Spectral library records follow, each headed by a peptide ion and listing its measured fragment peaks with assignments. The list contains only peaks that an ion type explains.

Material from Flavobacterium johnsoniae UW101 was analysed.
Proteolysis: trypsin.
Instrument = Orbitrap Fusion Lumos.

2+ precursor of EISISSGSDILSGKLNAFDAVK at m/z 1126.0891
173.128 25 internal IS-CO
201.123 27 internal IS
215.139 54 a2
225.123 15 b2-H2O
243.134 32 b2
246.181 17 y2
270.144 15 internal SIS-H2O
288.155 19 internal SIS
312.155 100 b3-H2O
317.218 27 y3
330.165 42 b3
425.239 22 b4-H2O
432.245 22 y4
512.269 18 b5-H2O
579.315 17 y5
650.351 16 y6
764.393 25 y7
876.391 9 b9
877.474 29 y8
904.971 18 y18²⁺
1003.512 10 b20²⁺
1005.030 16 y20²⁺
1062.592 50 y10
1149.623 84 y11
1262.706 63 y12
1375.787 22 y13
1490.818 23 y14
1577.842 14 y15
1634.873 19 y16
1721.898 26 y17
1808.928 40 y18
Probability: 0.99

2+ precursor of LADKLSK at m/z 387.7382
86.096 100 imm. L/I
129.101 42 y1-H2O
130.085 14 y1-NH3
147.112 14 y1
157.133 23 a2
185.128 7 b2
234.144 14 y2
244.128 7 internal DK
315.165 6 internal ADK
329.217 6 y3-H2O
331.196 6 y6²⁺
347.228 16 y3
357.212 6 internal DKL
410.238 10 b4-H2O
428.249 17 b4
444.245 5 internal DKLS
475.322 11 y4
590.349 18 y5
661.386 35 y6
Probability: 0.99

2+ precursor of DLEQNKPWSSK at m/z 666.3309
129.102 25 y1-H2O
130.086 7 y1-NH3
147.112 21 y1
201.123 100 a2
229.117 33 b2
234.144 18 y2
240.097 12 internal EQ-H2O
243.144 9 internal NK
258.108 8 internal EQ
284.140 8 internal PW
321.176 30 y3
358.160 14 b3
371.171 5 internal PWS
478.749 9 y8-H2O²⁺
479.244 8 y8-NH3²⁺
507.255 9 y4
543.272 16 y9-H2O²⁺
543.767 8 y9-NH3²⁺
552.276 9 y9²⁺
552.779 11 y9²⁺+i
604.308 75 y5
608.820 10 y10²⁺
657.824 5 p-NH3²⁺
732.402 15 y6
846.443 21 y7
956.494 8 y8-H2O
957.474 21 y8-NH3
974.501 14 y8
1103.545 24 y9
Probability: 0.99